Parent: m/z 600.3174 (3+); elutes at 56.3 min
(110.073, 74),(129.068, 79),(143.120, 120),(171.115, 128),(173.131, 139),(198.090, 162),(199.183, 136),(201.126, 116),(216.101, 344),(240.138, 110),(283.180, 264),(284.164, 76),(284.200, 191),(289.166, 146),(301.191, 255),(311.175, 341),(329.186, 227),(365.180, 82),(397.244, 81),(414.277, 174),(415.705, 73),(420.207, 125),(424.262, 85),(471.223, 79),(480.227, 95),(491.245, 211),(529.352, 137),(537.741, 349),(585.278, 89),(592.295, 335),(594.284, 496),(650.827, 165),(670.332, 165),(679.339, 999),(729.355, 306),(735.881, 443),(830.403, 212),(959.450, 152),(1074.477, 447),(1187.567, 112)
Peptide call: AGSLLGLIDETHTAMGGR
Conf.: 0.99
Alternative assignments: none close
Mods: none; Theoretical neutral mass: 1797.9043 Da; Mass error: +14.5 ppm; Share of listed intensity explained: 88%; Bond coverage: 14 of 17
What each peak is: y3 = 289.166; y4 = 420.207; y5 = 491.245; y6 = 592.295; y7 = 729.355; y7++ = 365.180; y8 = 830.403; y8++ = 415.705; y9 = 959.450; y9++ = 480.227; y10 = 1074.477; y10++ = 537.741; y11 = 1187.567; y11++ = 594.284; y12++ = 650.827; y13++ = 679.339; y14++ = 735.881; b2 = 129.068; b3 = 216.101; b4 = 329.186; y9-H2O++ = 471.223; y11-H2O++ = 585.278; y13-H2O++ = 670.332; b3-H2O = 198.090; b4-H2O = 311.175; b5-H2O = 424.262; a4 = 301.191; LG-CO internal = 143.120; LG internal = 171.115; SL-CO internal = 173.131; SL internal = 201.126; LLG internal = 284.200; Imm-H = 110.073

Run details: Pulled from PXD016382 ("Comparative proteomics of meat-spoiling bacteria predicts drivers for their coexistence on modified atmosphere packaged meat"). Five meat-spoiling bacteria (Brochothrix thermosphacta and four lactic acid bacteria of the genera Carnobacterium and Leuconostoc) were grown in a meat simulation medium under constant aeration with air, 100% N2, 30% CO2/70% O2 or 30% CO2/70% N2. The study asks how oxygen and carbon dioxide reshape each species' proteome, using label-free quantitative proteomics of exponential-phase cells from triplicate cultures. Sample details: material: bacterial cells; medium: meat simulation medium; time: exponential growth phase. Proteolytic enzyme: trypsin. Run on Q Exactive HF-X, fragmented with HCD.